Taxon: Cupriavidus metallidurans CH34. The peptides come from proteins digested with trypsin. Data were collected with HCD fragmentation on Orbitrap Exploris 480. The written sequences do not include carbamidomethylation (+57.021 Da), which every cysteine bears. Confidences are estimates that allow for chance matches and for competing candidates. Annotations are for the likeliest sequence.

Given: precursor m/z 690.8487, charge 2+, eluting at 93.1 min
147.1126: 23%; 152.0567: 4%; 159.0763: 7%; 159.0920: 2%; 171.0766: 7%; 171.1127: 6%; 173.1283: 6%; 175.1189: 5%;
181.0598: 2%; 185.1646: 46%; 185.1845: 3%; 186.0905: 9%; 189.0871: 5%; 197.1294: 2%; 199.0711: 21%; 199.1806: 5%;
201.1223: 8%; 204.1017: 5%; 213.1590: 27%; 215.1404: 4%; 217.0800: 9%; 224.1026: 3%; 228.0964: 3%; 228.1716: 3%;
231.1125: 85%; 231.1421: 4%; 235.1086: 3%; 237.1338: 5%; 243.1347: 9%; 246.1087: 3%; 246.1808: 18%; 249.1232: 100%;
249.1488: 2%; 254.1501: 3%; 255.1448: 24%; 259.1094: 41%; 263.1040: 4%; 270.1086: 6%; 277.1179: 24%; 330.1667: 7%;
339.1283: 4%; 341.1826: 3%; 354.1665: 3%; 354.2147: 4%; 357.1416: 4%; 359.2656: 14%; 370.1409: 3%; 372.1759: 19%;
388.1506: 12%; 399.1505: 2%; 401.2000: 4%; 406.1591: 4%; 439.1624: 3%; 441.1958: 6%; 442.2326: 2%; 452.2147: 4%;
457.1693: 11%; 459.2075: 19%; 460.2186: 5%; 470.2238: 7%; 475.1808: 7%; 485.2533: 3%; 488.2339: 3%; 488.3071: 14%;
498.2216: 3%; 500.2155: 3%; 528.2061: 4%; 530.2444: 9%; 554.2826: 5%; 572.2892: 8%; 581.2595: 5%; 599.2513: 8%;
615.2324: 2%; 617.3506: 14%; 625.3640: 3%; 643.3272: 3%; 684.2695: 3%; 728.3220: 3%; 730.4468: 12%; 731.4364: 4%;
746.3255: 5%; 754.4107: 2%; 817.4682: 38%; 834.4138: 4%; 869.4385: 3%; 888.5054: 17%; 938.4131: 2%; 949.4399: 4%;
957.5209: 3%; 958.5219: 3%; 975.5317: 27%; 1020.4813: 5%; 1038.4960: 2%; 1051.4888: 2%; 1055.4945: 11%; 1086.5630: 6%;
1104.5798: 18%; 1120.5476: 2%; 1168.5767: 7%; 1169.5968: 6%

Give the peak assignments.
| m/z | ion |
|---|---|
| 147.11 | y1 +K |
| 246.18 | y2 +V |
| 359.27 | y3 +I |
| 488.31 | y4 +E |
| 617.35 | y5 +E |
| 817.47 | y7 +SL |
| 888.51 | y8 +A |
| 975.53 | y9 +S |
| 1104.58 | y10 +E |
| 277.12 | b2 +EF |
| 406.16 | b3 +E |
| 228.17 | y2-18 |
| 957.52 | y9-18 |
| 1086.56 | y10-18 |
| 259.11 | b2-18 |
| 388.15 | b3-18 |
| 475.18 | b4-18 |
| 249.12 | a2 |
| 159.08 | SA internal |
| 173.13 | SL-28 internal |
| 185.16 | IV-28 internal |
| 189.09 | ES-28 internal |
| 199.07 | ES-18 internal |
| 201.12 | SL internal |
| 213.16 | IV internal |
| 215.14 | LE-28 internal |
| 217.08 | ES internal |
| 228.10 | SAS-18 internal |
| 243.13 | LE internal |
| 246.11 | SAS internal |
| 330.17 | SLE internal |
| 354.17 | LEE-18 internal |
| 372.18 | LEE internal |
| 401.20 | ASLE internal |
| 459.21 | SLEE internal |
| 958.52 | y9-18 13C |

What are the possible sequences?
EFESASLEEIVK (very high, 99%)

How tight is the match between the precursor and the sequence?
We calculate m/z 690.8483, so the error is +0.6 ppm.

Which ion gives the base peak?
For m/z 249.1232, the assignment is a2: the first 2 residues (EF), charge 1+, minus CO.

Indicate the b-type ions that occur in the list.
b2 and b3.

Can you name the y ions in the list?
y1, y2, y3, y4, y5, y7, y8, y9 and y10.